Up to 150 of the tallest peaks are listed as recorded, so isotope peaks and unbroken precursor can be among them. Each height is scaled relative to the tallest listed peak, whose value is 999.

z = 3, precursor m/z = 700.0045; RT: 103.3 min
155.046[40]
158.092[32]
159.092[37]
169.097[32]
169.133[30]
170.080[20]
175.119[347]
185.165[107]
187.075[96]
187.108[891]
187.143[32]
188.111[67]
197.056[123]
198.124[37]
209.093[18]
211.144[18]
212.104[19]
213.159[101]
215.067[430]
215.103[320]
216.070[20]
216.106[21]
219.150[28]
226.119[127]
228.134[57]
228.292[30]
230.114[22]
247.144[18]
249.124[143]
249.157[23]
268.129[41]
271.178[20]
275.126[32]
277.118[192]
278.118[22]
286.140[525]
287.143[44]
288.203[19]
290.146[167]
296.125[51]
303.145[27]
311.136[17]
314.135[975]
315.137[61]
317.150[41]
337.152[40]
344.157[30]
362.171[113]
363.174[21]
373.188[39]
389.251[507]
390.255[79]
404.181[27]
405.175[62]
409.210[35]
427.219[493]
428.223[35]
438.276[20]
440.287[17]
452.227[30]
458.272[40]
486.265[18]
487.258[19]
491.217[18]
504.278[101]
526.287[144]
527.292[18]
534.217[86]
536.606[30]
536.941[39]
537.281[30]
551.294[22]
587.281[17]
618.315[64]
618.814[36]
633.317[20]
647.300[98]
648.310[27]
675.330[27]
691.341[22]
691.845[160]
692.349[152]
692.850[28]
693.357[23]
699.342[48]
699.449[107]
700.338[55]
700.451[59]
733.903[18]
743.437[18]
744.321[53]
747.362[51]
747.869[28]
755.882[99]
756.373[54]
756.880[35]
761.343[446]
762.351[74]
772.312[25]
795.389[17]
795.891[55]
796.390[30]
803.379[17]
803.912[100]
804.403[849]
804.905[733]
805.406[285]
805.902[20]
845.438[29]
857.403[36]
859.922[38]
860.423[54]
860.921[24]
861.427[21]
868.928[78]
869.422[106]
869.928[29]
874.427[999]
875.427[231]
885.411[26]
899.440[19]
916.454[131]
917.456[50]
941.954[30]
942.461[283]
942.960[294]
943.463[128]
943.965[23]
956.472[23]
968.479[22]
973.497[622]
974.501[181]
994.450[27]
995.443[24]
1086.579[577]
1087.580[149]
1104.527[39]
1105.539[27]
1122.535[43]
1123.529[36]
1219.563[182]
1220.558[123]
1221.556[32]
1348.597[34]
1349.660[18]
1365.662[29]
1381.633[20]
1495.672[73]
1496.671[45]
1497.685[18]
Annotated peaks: y1 +R at 175.119; y2 +L at 288.203; y3 +T at 389.251; y4 +N[Deamidated] at 504.278; y5 +E at 633.317; y7 +PW at 916.454; y9 2+ +YR at 618.315; y10 2+ +F at 691.845; y11 2+ +Q at 755.882; y12 2+ +P at 804.403; y13 2+ +E at 868.928; y14 2+ +F at 942.461; b2 +DV at 215.103; b3 +F at 362.171; b4 +E at 491.217; y1-NH3 at 158.092; y2-NH3 at 271.178; y4-H2O at 486.265; y4-NH3 at 487.258; y7-NH3 at 899.440; y10-NH3 at 1365.662; y11-NH3 2+ at 747.362; y12-H2O 2+ at 795.389; y12-NH3 2+ at 795.891; y13-H2O 2+ at 859.922; y13-NH3 2+ at 860.423; b3-H2O at 344.157; a2 at 187.108; internal PQF at 373.188; internal PQFYR at 692.349; immonium W at 159.092; a2 isotope at 188.111; b2 isotope at 216.106; b3 isotope at 363.174; y3 isotope at 390.255; y9 2+ isotope at 618.814; internal PQFYR isotope at 693.357; y11-NH3 2+ isotope at 747.869; y12-NH3 2+ isotope at 796.390; y12 2+ isotope at 804.905; y12 2+ 2nd isotope at 805.406; y12 2+ 3rd isotope at 805.902; y13-NH3 2+ isotope at 860.921; y13-NH3 2+ 2nd isotope at 861.427; y13 2+ isotope at 869.422; y13 2+ 2nd isotope at 869.928; y7 isotope at 917.456; y14 2+ isotope at 942.960; y14 2+ 2nd isotope at 943.463; y14 2+ 3rd isotope at 943.965
Interpretation: DVFEPQFYRPWEN[Deamidated]TLR - 99%
Modifications: deamidation on N13; Mass error: -1.9 ppm; Share of listed intensity explained: 40%; Backbone bonds with an ion: 12 of 15; Protein match: SHSP domain-containing protein (101736652, A0A8R1WFA8); Protein positions: 52-67

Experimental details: Sample organism: Bombyx mori. Experimental condition: material: whole animal; time: egg, freshly laid (white); stage: egg. Proteolysis was carried out with trypsin. The spectra come from Orbitrap Exploris 480, and fragmentation was by HCD.